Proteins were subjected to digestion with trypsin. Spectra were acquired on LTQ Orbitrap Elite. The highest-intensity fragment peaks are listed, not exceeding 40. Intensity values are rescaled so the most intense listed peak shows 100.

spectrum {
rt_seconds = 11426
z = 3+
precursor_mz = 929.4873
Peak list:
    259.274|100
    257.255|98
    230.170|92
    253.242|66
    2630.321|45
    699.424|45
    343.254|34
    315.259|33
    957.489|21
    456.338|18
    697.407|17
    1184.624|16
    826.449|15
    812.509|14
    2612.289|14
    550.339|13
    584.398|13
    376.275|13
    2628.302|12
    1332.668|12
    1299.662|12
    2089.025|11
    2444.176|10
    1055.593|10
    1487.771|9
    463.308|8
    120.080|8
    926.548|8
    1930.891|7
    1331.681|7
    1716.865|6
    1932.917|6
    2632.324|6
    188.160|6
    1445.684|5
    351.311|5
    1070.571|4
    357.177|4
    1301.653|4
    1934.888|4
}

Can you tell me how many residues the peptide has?
Number of residues: 19.

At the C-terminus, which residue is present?
Residue: lysine (K).

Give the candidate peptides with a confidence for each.
[TMT6plex]-ILQDLNEEDRFNIMEFSSK[TMT6plex]
Certainty: high, 99%

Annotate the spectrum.
  230.170 intact tag
  699.424 b(4)
  343.254 b(1)
  315.259 a(1)
  957.489 y(6)
  456.338 b(2)
  697.407 y(4)
  1184.624 b(8)
  826.449 y(5)
  812.509 b(5)
  550.339 y(3)
  584.398 b(3)
  376.275 y(1)
  1299.662 b(9)
  2444.176 y(18)
  1055.593 b(7)
  1487.771 y(10)
  463.308 y(2)
  120.080 immonium F
  926.548 b(6)
  1331.681 y(9)
  1716.865 b(12)
  1070.571 y(7)
  357.177 internal LQD

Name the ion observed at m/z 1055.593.
The ion b(7) accounts for m/z 1055.593: the first 7 residues (ILQDLNE), charge 1+.

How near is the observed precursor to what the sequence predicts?
Since the calculated m/z is 929.4860, the error works out to +1.4 ppm.